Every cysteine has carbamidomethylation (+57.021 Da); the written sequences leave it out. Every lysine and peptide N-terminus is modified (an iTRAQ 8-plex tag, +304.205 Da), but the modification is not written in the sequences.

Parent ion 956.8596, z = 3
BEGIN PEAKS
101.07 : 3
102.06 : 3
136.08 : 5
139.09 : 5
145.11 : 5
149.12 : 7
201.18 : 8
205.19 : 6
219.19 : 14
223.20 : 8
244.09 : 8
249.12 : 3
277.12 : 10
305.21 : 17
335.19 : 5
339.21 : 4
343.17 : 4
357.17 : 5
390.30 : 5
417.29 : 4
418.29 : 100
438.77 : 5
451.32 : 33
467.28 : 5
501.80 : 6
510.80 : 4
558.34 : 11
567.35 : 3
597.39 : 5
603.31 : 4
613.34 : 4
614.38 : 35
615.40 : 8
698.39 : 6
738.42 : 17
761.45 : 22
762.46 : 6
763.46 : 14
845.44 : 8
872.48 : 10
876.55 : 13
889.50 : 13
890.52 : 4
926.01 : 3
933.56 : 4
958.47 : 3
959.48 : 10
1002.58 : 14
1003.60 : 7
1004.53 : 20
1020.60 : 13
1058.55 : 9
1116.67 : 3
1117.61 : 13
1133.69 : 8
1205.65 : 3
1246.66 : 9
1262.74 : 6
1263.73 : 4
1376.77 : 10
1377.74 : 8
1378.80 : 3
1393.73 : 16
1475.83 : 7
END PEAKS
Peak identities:
Q immonium 101.07
E immonium 102.06
Y immonium 136.08
EN internal 244.09
FE internal 277.12
IEN internal 357.17
a1 390.30
b1 418.29
y1 451.32
PTFLGS internal 603.31
y2 614.38
y3 761.45
b4 763.46
y4-NH3 872.48
b5 876.55
y4 889.50
b6 933.56
y13-H2O 2+ 959.48
b7-H2O 1002.58
y5 1004.53
b7 1020.60
y6 1117.61
b8 1133.69
y7 1246.66
b9 1262.74
b10 1376.77
y8 1393.73
b11 1475.83
Peptide: IPTFLGSIENVFELDQFYK
Reliability: 99%
Alternatives: none
Mods: only the fixed ones
Formula: C122[13C]14H206N28[15N]2O37
Backbone bonds with an ion: 16 of 18
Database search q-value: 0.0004

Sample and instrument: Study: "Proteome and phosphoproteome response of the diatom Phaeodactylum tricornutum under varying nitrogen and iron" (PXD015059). Biological source: Phaeodactylum tricornutum. Experimental condition: material: cells. Digestion was done with trypsin. Instrument: LTQ Orbitrap Velos.